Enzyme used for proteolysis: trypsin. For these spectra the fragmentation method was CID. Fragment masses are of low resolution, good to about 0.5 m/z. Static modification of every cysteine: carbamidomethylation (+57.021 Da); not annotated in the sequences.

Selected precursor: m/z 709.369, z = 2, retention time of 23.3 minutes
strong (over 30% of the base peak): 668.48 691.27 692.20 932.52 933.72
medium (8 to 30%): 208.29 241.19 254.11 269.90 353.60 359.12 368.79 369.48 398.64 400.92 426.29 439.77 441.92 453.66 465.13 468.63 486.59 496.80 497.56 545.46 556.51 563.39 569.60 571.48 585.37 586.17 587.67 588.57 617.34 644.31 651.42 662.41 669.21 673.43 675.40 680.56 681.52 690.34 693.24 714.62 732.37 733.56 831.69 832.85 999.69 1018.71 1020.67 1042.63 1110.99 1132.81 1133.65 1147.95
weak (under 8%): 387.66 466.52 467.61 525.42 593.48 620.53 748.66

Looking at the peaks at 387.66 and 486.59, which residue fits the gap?
Peak-to-peak difference 98.93; matches valine (V), residue mass 99.07.

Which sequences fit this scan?
DAVTVTYPAVEPR
Assignment confidence: confident, 99%
Also possible: none

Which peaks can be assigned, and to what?
b4-H2O at 369.48 | b4 at 387.66 | b5 at 486.59 | b6-H2O at 569.60 | y5 at 571.48 | b6 at 587.67 | b6 isotope at 588.57 | y6 at 668.48 | y7 at 831.69 | y8 at 932.52 | b10-H2O at 999.69 | y10 at 1132.81 | y10 isotope at 1133.65

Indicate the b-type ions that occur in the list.
b4, b5 and b6.

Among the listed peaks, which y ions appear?
y5, y6, y7, y8 and y10.

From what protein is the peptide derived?
Large membrane protein (SLIV_26905, A0ABN4DYX0), residues 379 to 391.

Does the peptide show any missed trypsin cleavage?
No missed sites.